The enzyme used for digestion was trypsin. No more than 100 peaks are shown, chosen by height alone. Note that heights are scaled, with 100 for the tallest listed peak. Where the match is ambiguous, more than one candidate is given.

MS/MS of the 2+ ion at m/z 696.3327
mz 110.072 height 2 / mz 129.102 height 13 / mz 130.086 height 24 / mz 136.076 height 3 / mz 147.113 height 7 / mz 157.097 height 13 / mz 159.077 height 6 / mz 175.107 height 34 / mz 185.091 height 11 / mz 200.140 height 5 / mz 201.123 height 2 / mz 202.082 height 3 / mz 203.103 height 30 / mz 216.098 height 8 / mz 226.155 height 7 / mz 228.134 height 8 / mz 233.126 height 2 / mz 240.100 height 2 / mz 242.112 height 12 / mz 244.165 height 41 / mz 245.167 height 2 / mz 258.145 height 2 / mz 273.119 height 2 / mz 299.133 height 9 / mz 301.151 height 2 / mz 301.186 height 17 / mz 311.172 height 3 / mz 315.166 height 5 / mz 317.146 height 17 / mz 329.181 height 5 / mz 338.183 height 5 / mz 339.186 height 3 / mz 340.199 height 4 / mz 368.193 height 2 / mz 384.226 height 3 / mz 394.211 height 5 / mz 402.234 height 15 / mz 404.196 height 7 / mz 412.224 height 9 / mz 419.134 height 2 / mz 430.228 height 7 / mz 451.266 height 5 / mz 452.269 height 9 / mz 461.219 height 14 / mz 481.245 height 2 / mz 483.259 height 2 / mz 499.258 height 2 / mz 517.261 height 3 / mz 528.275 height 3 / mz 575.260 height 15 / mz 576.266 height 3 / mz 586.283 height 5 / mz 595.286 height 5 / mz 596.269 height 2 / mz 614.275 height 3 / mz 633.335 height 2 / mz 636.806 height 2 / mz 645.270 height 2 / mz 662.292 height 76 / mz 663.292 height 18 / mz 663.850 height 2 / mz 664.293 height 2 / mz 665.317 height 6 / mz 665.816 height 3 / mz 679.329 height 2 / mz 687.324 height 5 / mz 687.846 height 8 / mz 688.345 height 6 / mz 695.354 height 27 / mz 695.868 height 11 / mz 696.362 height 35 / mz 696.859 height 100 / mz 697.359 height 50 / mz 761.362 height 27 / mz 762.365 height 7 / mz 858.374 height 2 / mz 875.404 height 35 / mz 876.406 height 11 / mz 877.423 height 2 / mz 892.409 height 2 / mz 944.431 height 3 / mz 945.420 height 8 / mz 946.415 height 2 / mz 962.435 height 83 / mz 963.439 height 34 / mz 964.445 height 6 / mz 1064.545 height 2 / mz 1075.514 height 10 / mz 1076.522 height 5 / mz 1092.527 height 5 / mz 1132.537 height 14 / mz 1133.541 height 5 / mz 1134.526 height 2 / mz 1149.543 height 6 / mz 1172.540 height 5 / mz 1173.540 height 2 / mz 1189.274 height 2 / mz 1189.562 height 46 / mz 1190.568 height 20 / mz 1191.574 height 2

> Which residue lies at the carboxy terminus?
The residue is lysine (K).

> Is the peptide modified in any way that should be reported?
Yes, it bears carbamidomethylation on C12.

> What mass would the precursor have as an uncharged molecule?
The value is 1390.651 Da, the product of (m/z − 1.00728) and 2.

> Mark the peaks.
962.435 [y9+], 662.292 [y6+], 1189.562 [y12+], 244.165 [y2+], 875.404 [y8+], 175.107 [a2+], 963.439 [y9+ iso1], 203.103 [b2+], 761.362 [y7+], 130.086 [y1-NH3+], 1190.568 [y12+ iso1], 663.292 [y6+ iso1], 317.146 [b4+], 575.260 [y5+], 402.234 [a5+], 461.219 [y4+], 1132.537 [y11+], 129.102 [y1-H2O+], 242.112 [b3-H2O+], 876.406 [y8+ iso1], 185.091 [b2-H2O+], 1075.514 [y10+], 299.133 [b4-H2O+], 228.134 [int(GGL)], 216.098 [int(TGG)], 762.365 [y7+ iso1], 430.228 [b5+], 404.196 [y3+], 226.155 [y2-H2O+], 147.113 [y1+], 964.445 [y9+ iso2], 159.077 [int(TG)], 586.283 [y12-H2O++], 315.166 [int(LSN)], 1133.541 [y11+ iso1], 687.324 [parent-H2O++], 1172.540 [y12-NH3+], 1076.522 [y10+ iso1], 329.181 [int(TGGL)], 595.286 [y12++], 576.266 [y5+ iso1], 614.275 [b7-NH3+], 202.082 [int(SN)], 517.261 [b6+], 944.431 [y9-H2O+], 858.374 [y8-NH3+], 1191.574 [y12+ iso2], 301.151 [int(SNV)], 419.134 [int(SNGC[Carbamidomethyl])], 1173.540 [y12-NH3+ iso1], 201.123 [int(LS)], 258.145 [int(GLS)], 636.806 [y13-H2O++], 245.167 [y2+ iso1], 645.270 [y6-NH3+], 664.293 [y6+ iso2]

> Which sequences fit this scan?
TTGGLSNVSNGC[Carbamidomethyl]PK, probability 99%

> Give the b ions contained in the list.
b2, b4, b5 and b6.

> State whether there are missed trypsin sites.
There are none.

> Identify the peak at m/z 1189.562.
Assignment for m/z 1189.562: y12+, i.e. the last 12 residues (GGLSNVSNGCPK), charge 1+.